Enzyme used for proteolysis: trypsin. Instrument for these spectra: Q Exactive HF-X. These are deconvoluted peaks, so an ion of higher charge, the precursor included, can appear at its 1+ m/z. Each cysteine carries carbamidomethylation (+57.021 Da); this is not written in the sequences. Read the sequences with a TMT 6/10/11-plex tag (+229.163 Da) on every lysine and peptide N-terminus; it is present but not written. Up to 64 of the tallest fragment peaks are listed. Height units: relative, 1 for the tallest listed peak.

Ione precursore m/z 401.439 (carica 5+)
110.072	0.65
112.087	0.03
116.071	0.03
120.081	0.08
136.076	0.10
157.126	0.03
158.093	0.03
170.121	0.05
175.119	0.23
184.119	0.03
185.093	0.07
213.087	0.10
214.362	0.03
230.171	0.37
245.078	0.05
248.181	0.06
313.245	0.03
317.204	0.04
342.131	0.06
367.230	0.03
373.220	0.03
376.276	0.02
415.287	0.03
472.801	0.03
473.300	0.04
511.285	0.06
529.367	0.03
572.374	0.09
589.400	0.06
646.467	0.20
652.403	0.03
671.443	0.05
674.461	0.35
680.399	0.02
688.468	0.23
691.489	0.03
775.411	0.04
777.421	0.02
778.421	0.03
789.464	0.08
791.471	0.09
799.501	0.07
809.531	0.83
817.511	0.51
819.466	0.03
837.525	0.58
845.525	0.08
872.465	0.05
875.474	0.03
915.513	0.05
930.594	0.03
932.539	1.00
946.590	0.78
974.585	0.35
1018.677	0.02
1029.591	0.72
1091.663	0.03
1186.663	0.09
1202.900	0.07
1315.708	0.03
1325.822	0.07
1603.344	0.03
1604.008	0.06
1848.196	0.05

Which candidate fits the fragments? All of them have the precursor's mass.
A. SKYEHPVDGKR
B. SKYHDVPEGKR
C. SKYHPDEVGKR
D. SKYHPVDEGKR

Result: C, SKYHPDEVGKR.

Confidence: 0.99
Fragment ions:
175.119 → y1
589.400 → y3
688.468 → y4
817.511 → y5
932.539 → y6
1029.591 → y7
317.204 → b1
674.461 → b2
837.525 → b3
974.585 → b4
1186.663 → b6
1315.708 → b7
158.093 → y1-NH3
572.374 → y3-NH3
671.443 → y4-NH3
799.501 → y5-H2O
915.513 → y6-NH3
646.467 → a2
809.531 → a3
946.590 → a4
185.093 → int PD-CO
213.087 → int PD
245.078 → int DE
342.131 → int PDE
415.287 → int GK
110.072 → Imm-H
112.087 → Imm-R-NH3
136.076 → Imm-Y
230.171 → cleaved tag